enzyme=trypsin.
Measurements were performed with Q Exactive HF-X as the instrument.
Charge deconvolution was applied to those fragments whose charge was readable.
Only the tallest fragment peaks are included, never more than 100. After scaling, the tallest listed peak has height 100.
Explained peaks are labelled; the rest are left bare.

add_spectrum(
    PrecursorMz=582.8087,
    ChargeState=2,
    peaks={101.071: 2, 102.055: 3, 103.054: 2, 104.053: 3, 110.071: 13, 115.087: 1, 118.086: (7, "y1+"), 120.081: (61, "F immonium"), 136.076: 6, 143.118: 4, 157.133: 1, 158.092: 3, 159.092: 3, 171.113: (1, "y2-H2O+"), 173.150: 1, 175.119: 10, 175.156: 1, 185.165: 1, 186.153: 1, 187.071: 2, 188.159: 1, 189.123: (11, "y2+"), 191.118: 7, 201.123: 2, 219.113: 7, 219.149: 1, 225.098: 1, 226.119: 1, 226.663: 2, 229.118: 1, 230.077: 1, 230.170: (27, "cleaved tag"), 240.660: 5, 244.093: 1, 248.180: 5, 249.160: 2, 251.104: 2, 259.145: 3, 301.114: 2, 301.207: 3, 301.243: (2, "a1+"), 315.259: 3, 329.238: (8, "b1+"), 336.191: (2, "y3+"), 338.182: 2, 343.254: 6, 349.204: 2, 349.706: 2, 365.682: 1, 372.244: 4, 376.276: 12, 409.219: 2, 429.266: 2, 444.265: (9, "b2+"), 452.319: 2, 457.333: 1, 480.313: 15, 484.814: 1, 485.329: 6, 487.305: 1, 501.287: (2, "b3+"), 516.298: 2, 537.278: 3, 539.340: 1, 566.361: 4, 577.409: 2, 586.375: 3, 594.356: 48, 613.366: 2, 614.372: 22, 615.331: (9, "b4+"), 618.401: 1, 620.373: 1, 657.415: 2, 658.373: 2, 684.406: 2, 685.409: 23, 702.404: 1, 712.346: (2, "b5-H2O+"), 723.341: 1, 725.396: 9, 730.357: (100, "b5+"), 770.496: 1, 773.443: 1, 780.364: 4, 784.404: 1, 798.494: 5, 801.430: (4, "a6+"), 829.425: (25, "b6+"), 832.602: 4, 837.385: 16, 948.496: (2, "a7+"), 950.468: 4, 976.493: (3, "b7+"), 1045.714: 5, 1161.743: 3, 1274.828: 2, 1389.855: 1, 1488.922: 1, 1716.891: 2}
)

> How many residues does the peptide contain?
Residues: 9.

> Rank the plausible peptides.
(+229.16)-VDGNDVFAV - almost certain

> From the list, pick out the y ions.
y1, y2 and y3.

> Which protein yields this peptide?
2-oxoisovalerate dehydrogenase subunit alpha, mitochondrial (BCKDHA, P12694), residues 298 to 306.